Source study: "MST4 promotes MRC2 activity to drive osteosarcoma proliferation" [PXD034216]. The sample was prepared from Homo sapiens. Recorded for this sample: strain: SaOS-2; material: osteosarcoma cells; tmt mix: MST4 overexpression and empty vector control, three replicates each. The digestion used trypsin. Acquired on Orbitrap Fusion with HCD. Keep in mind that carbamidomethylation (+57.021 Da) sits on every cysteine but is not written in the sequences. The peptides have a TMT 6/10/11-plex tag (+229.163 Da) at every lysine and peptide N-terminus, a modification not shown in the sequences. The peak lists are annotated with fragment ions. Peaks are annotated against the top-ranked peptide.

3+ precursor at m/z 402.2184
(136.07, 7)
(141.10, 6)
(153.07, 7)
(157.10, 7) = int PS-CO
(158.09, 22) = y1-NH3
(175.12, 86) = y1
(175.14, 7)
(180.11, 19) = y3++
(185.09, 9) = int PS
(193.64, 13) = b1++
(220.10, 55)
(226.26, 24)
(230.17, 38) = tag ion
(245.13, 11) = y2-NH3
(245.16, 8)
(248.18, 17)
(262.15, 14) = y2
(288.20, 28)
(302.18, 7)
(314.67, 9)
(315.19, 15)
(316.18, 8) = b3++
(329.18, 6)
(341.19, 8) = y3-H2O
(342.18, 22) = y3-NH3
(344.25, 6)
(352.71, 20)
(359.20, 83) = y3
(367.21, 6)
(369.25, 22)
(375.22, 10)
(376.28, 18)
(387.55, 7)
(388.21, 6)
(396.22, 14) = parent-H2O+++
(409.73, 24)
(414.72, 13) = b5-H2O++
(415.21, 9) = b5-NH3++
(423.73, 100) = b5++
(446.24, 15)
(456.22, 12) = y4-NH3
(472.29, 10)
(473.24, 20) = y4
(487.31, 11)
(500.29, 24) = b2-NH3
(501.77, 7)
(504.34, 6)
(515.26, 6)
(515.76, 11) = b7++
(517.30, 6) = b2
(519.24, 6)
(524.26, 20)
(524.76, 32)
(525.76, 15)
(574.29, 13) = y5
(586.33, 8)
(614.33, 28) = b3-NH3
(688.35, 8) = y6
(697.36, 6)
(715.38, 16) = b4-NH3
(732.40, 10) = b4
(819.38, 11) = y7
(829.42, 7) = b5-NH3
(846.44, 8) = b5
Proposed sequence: RMNTNPSR (99%)
Molecular formula: C45[13C]4H86N17[15N]O15S | Calculated mass: 1203.6345 Da | Bonds covered: 7 of 7 | Source protein: Large ribosomal subunit protein uL13 (RPL13A, P40429) | Position in protein: 61-68